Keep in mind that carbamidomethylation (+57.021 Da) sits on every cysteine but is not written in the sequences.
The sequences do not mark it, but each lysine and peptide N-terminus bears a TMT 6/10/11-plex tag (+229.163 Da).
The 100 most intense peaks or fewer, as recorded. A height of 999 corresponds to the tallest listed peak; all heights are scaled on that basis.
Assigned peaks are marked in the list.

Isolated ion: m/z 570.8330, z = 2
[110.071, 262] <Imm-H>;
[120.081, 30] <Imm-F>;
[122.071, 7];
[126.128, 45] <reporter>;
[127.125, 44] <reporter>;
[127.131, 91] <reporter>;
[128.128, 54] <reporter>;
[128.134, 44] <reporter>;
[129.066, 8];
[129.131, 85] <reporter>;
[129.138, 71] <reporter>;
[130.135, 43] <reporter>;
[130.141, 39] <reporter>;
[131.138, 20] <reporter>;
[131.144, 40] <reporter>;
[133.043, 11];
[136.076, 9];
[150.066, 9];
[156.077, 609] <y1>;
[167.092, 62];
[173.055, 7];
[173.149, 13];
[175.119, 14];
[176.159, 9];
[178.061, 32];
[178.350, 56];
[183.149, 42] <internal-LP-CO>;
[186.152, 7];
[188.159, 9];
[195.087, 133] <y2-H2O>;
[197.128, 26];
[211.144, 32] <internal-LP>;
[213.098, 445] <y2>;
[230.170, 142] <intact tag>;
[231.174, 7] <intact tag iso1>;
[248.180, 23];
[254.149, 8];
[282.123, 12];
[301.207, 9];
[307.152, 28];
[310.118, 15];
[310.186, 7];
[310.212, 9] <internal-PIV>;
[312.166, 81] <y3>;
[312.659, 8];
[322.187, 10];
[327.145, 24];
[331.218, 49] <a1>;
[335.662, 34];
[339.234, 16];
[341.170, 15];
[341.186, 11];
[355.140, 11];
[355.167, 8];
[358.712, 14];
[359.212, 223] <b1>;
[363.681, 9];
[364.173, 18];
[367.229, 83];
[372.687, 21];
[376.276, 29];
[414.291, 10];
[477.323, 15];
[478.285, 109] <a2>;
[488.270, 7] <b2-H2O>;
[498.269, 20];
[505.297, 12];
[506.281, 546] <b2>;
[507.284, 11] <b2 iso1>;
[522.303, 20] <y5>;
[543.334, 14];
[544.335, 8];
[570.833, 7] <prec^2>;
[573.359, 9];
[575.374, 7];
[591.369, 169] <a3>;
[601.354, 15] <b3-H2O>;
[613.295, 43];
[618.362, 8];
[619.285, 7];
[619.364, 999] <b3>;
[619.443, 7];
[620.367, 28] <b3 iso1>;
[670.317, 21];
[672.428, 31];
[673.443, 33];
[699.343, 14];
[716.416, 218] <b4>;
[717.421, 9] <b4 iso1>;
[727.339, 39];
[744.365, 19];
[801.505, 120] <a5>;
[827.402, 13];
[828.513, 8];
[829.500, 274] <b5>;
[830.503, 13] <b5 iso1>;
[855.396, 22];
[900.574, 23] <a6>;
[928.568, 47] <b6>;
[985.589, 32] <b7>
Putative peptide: EFLPIVGH (prob. 99%)
PTMs: only the fixed ones | Molecular formula: C52[13C]4H86N11[15N]O13 | Theoretical neutral mass: 1139.6542 Da | Mass error: -2.4 ppm | Share of listed intensity explained: 83% | Species: Homo sapiens | Order not fixed by the main ion series: none

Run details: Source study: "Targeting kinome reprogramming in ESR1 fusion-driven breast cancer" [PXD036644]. Species in the dataset: Homo sapiens and Mus musculus. Experimental condition: material: patient-derived xenograft tumor; clinical group: ER-positive breast cancer; fraction: 05. Digestion: trypsin. The mass spectrometer used was LTQ Orbitrap, with HCD as the fragmentation method.